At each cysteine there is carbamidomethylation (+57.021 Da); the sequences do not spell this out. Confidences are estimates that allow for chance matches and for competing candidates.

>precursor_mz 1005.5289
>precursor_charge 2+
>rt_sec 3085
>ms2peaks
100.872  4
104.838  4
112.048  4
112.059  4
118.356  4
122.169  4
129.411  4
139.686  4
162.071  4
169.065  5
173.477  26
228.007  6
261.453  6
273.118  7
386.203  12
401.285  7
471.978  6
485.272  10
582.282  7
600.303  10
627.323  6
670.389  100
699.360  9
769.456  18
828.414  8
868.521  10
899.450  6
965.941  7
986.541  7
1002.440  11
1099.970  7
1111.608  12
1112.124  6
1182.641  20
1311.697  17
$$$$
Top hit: SGQLVDVEANEVVPGDILR
Confidence: confident
Precursor error: +0.2 ppm | Share of listed intensity explained: 66% | Bond coverage: 11 of 18 | Neutral mass: 2009.043 Da | Order not shown by the fragments: S1-Q3, N10-E11, P14-D16, I17-R19
Interpreted peaks:
y3 +ILR 401.285
y6 +PGD 670.389
y7 +V 769.456
y8 +V 868.521
y10 +NE 1111.608
y11 +A 1182.641
y12 +E 1311.697
b3 +SGQ 273.118
b4 +L 386.203
b5 +V 485.272
b6 +D 600.303
b7 +V 699.360
b8 +E 828.414
b9 +A 899.450
b6-H2O 582.282

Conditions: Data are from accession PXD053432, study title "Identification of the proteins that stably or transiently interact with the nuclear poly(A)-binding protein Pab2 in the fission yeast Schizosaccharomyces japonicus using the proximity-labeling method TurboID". The specimen is from Schizosaccharomyces japonicus. Conditions of this sample: material: vegetative cells; genotype: Pab2-TurboID fusion; treatment: bait: Pab2-TurboID proximity labeling; extract: streptavidin enrichment of biotinylated proteins. Digestion was done with trypsin. MS2 spectra: HCD, acquired on Orbitrap Fusion.